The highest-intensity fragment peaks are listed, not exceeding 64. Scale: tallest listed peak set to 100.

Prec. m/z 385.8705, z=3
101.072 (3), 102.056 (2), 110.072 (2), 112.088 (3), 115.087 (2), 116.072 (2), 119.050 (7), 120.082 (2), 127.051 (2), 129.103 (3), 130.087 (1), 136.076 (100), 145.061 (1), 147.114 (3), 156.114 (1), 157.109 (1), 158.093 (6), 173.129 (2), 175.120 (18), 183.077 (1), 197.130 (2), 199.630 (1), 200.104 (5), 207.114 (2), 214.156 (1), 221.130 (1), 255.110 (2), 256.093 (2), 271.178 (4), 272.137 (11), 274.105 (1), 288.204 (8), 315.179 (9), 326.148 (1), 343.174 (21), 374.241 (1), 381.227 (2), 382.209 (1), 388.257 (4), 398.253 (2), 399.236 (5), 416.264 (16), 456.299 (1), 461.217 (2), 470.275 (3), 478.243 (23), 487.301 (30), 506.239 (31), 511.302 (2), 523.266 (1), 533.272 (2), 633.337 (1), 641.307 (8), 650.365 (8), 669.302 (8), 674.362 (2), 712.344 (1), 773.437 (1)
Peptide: RDAYYAQLR
P(correct): 99%
Precursor error: +5.5 ppm
Share of listed intensity explained: 84%
Species: Candida albicans
Precursor neutral mass: 1154.590 Da
Residues whose order the peaks leave open: R1-D2
Fragment matches:
- 101.072: imm. Q
- 112.088: imm. R-NH3
- 136.076: imm. Y
- 157.109: y1-H2O+
- 158.093: y1-NH3+
- 175.120: y1+
- 200.104: internal AQ
- 255.110: b2-NH3+
- 271.178: y2-NH3+
- 272.137: b2+
- 288.204: y2+
- 315.179: a3+
- 326.148: b3-NH3+
- 343.174: b3+
- 398.253: y3-H2O+
- 399.236: y3-NH3+
- 416.264: y3+
- 470.275: y4-NH3+
- 478.243: a4+
- 487.301: y4+
- 506.239: b4+
- 633.337: y5-NH3+
- 641.307: a5+
- 650.365: y5+
- 669.302: b5+

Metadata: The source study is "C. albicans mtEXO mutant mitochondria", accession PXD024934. Sample origin: Candida albicans. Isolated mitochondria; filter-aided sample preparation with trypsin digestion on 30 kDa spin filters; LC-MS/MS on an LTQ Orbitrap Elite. Sample conditions: material: isolated mitochondria; extract: FASP trypsin digest. Digest: trypsin. Fragment spectra were generated by HCD and measured on LTQ Orbitrap Elite.